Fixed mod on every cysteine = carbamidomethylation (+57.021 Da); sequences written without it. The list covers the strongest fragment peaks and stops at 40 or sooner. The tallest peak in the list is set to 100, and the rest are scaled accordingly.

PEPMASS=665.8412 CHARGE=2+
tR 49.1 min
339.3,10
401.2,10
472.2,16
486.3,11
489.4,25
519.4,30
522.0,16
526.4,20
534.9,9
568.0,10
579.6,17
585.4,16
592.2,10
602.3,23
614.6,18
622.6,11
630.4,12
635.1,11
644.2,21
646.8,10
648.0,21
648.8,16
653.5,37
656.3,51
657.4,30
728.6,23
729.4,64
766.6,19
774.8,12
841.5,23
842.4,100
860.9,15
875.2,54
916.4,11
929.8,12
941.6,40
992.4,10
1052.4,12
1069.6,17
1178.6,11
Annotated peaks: y7 = 842.4, y6 = 729.4, y8 = 941.6, b4 = 489.4, b5 = 602.3, y5 = 614.6, y9 = 1069.6, b5-NH3 = 585.4, b4-NH3 = 472.2, y4 = 486.3, b10 = 1178.6, y3 = 339.3, b8 = 992.4
ID: FNQVLDQFGEK(+6)
Est. probability: 99%
Also possible: none found
Monoisotopic mass: 1329.6660 Da
Precursor error: +1.4 ppm
Bond coverage: 8 of 10
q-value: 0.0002
Protein: 26S proteasome non-ATPase regulatory subunit 3 (Psmd3, P14685)
Location: 371-381
Organism: Mus musculus
Neutral mass: 1329.668 Da
Residues whose order the peaks leave open: F1-N2, G9-E10

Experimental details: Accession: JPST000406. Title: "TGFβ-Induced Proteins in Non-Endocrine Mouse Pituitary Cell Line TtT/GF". Source species: Mus musculus. Sample conditions: strain: TtT/GF; material: cultured cells; silac mix: vehicle (light) and TGFβ (heavy); fraction: fraction 4. Proteins were digested with trypsin. The mass spectrometer was LTQ Orbitrap. Expect fragment mass errors of up to 0.5 m/z.